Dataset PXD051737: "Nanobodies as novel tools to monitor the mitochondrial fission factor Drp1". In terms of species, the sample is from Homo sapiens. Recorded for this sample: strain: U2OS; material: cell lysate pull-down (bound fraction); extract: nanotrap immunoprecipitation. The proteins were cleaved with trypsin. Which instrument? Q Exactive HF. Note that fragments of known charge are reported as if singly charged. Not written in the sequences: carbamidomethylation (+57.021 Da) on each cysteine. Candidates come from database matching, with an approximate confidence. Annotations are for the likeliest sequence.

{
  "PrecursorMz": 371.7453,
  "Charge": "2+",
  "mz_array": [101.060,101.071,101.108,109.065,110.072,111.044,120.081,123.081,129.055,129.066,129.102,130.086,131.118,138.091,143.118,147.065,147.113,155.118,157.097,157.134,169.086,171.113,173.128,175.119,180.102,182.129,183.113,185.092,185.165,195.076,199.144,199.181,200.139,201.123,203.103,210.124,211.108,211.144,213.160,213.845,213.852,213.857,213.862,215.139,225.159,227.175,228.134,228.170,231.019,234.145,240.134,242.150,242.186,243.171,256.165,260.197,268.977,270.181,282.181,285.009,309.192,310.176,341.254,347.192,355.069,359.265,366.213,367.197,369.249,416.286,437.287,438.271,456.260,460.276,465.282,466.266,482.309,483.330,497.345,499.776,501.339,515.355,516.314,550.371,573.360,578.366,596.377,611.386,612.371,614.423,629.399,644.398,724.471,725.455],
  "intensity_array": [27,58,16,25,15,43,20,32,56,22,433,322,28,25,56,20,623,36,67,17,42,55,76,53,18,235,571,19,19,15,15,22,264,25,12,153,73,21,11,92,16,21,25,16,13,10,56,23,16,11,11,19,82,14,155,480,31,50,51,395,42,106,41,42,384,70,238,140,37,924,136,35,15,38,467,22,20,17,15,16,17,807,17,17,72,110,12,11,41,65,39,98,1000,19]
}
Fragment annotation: y1 +K 147.113; y2 +L 260.197; y3 +V 359.265; y4 +G 416.286; y5 +V 515.355; y6 +V 614.423; b2 +QV 228.134; b6 596.377; y1-H2O 129.102; y1-NH3 130.086; y2-H2O 242.186; y2-NH3 243.171; y3-H2O 341.254; b2-H2O 210.124; b2-NH3 211.108; b3-H2O 309.192; b3-NH3 310.176; b4-H2O 366.213; b4-NH3 367.197; b5-H2O 465.282; b5-NH3 466.266; b6-H2O 578.366; a1 101.071; a2 200.139; internal VG 157.097; internal VL-CO 185.165; internal VV 199.144; internal VL 213.160; internal VVG 256.165; internal GVL 270.181; internal VGVL 369.249; imm. K 101.108
Ranked matches:
- QVVGVLK, firm
Modified residues: none
Mass error: +1.6 ppm
From protein: F-actin-capping protein subunit alpha-1 (CAPZA1, P52907)
Precursor neutral mass: 741.476 Da
Stretches of unproven order: none